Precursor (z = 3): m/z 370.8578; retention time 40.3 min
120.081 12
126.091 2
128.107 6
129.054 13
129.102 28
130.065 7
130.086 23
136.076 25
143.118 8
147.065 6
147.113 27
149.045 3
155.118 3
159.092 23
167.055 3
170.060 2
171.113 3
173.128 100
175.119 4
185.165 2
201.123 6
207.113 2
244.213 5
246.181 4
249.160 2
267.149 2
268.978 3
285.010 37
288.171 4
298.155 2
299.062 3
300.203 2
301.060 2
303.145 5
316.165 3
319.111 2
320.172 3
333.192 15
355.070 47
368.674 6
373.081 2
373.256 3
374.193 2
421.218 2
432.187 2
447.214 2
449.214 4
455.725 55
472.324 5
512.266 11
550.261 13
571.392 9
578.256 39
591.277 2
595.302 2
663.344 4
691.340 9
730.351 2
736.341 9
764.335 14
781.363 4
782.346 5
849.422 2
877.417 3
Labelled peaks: 147.113 y_1+ | 333.192 y_2+ | 591.277 y_4+ | 374.193 y_5++ | 455.725 y_6++ | 512.266 y_7++ | 201.123 b_2+ | 129.102 y_1-H2O+ | 130.086 y_1-NH3+ | 316.165 y_2-NH3+ | 730.351 y_5-NH3+ | 447.214 y_6-NH3++ | 173.128 a_2+ | 320.172 int(YR) | 449.214 int(YRE) | 578.256 int(YREE) | 136.076 Y immonium | 159.092 W immonium
Proposed peptides: {"SLYREEWK": "99%"}
Monoisotopic mass: 1109.5506 Da
Matched intensity: 56%
Cleavages seen: 6 of 7
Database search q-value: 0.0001
From protein: PPi-type phosphoenolpyruvate carboxykinase 1 (PEPCK1, C4LY96)
Taxon: Entamoeba histolytica
Residues the ladder does not order: none

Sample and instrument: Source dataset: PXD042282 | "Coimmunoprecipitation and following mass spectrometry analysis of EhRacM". Source species: Entamoeba histolytica HM-1:IMSS. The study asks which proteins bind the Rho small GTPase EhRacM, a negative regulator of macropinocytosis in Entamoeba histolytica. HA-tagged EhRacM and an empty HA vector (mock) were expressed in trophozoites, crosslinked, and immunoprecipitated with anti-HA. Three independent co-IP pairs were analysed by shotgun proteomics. Experimental condition: strain: HM-1:IMSS; material: trophozoites; genotype: empty vector (pEhEx-HA mock); treatment: DSP crosslinking; medium: BIS medium; extract: anti-HA co-immunoprecipitation eluate. Protease: trypsin. Instrument used: Orbitrap Fusion Lumos.